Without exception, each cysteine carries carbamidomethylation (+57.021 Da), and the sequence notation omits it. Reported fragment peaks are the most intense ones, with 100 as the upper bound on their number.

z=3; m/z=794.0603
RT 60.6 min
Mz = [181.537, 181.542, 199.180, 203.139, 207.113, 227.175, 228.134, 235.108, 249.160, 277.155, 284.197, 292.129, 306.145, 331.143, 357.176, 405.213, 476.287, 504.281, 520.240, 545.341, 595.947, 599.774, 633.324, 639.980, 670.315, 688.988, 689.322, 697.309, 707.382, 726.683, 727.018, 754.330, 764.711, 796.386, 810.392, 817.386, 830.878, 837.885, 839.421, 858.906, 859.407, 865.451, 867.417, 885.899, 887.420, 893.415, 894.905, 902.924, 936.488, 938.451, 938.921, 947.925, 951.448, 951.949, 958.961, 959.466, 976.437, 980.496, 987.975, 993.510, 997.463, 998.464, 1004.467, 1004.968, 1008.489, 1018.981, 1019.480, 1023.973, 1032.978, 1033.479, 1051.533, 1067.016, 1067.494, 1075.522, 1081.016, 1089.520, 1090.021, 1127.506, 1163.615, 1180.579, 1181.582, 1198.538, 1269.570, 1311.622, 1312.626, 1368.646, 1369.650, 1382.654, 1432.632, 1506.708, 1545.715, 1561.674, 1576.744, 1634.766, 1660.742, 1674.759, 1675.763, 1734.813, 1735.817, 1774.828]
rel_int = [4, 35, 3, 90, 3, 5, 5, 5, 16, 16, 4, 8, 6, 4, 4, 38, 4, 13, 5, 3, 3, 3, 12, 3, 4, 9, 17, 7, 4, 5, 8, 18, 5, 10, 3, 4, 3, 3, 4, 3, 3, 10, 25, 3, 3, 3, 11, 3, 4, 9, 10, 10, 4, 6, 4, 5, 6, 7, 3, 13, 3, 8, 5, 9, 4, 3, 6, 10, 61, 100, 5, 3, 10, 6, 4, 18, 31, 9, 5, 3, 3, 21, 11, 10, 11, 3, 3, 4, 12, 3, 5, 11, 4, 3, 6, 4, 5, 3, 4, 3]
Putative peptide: LYQVEYAMEAIGHAGTCLGILA (99%)
Calculated mass: 2379.1603 Da
Explained intensity: 64%
Backbone bonds with an ion: 18 of 21
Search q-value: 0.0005
Observed mass: 2379.159 Da
Order not shown by the fragments: L1-Y2, H13-A14, L21-A22
Assigned peaks: int IL-CO at 199.18, y2+ at 203.14, int YA-CO at 207.11, int IL at 227.18, int QV at 228.13, int YA at 235.11, a2+ at 249.16, b2+ at 277.16, int LGI at 284.20, int YQ at 292.13, int CLG at 331.14, int QVE at 357.18, b3+ at 405.21, a4+ at 476.29, b4+ at 504.28, int YQVE at 520.24, b5+ at 633.32, b6+ at 796.39, b15++ at 817.39, b16-H2O++ at 858.91, b16-H2O++ 13C at 859.41, b7+ at 867.42, b17-H2O++ at 938.92, b17++ at 947.93, b8+ at 998.46, b18++ at 1004.47, b18++ 13C at 1004.97, b19-H2O++ at 1023.97, b19++ at 1032.98, b19++ 13C at 1033.48, y11-H2O+ at 1051.53, b20-NH3++ at 1081.02, b20++ at 1089.52, b20++ 13C at 1090.02, b9+ at 1127.51, b10+ at 1198.54, b11+ at 1311.62, b11+ 13C at 1312.63, b12+ at 1368.65, b12+ 13C at 1369.65, b14+ at 1576.74, b16+ at 1734.81, b16+ 13C at 1735.82

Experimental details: Sample origin: Homo sapiens. Sample conditions: treatment: in situ SDA crosslinking with UV; fraction: SEC fraction 6. The protein sample was treated with trypsin for digestion. Measurements were performed with Orbitrap Eclipse as the instrument.